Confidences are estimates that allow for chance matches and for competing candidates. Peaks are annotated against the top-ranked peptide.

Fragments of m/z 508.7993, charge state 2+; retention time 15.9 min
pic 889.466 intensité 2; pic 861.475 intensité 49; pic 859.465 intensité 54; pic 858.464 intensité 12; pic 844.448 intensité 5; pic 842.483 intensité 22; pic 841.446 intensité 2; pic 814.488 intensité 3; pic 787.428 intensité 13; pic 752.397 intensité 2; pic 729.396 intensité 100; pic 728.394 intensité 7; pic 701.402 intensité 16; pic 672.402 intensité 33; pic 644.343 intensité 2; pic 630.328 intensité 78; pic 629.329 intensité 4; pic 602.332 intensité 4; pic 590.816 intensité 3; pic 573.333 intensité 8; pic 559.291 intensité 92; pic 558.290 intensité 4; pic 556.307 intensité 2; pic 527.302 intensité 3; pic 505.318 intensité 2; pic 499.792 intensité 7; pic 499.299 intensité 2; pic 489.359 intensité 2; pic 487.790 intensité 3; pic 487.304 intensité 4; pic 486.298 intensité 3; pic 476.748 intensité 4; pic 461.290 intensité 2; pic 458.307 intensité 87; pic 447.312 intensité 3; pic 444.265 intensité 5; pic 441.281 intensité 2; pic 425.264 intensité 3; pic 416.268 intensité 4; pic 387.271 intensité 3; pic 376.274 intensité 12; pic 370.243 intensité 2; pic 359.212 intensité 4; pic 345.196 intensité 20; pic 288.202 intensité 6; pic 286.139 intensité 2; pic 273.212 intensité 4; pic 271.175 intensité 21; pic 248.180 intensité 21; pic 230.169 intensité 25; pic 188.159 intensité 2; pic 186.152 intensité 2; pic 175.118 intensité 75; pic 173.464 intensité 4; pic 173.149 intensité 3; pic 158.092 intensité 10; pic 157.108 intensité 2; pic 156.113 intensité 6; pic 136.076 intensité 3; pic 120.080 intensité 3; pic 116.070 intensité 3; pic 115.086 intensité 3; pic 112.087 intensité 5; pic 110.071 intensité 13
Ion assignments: 175.118 = y1, 288.202 = y2, 387.271 = y3, 458.307 = y4, 573.333 = y5, 672.402 = y6, 345.196 = b1, 444.265 = b2, 559.291 = b3, 630.328 = b4, 729.396 = b5, 842.483 = b6, 157.108 = y1-H2O, 158.092 = y1-NH3, 271.175 = y2-NH3, 370.243 = y3-NH3, 441.281 = y4-NH3, 556.307 = y5-NH3, 416.268 = a2, 602.332 = a4, 701.402 = a5, 814.488 = a6, 499.792 = precursor-H2O++, 286.139 = internal VDA, 112.087 = R-NH3 immonium, 230.169 = whole tag
Matches: {"[TMT6plex]-DVDAVIR": "high, 99%"}
Mods: a TMT 6/10/11-plex tag on the N-terminus
Molecular formula: C41[13C]4H78N11[15N]O14
Calculated mass: 1015.5865 Da
Explained intensity: 70%
Cleavages seen: 6 of 6
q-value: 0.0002
From protein: Putative dihydroorotate protein (CTHT_0037330, G0S7X5)
Location: 269-275

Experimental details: Species sampled: Thermochaetoides thermophila. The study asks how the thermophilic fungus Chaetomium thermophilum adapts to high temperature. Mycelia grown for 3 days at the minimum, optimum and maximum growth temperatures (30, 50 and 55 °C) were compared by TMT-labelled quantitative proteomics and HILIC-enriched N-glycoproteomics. Sample details: strain: CGMCC 3.17990; material: mycelium; medium: CCM medium; time: 3 days growth; temperature: 30, 50 and 55 °C mixed in one TMT set; fraction: 9. The protease used was trypsin. MS/MS on Q Exactive Plus, fragmentation by HCD.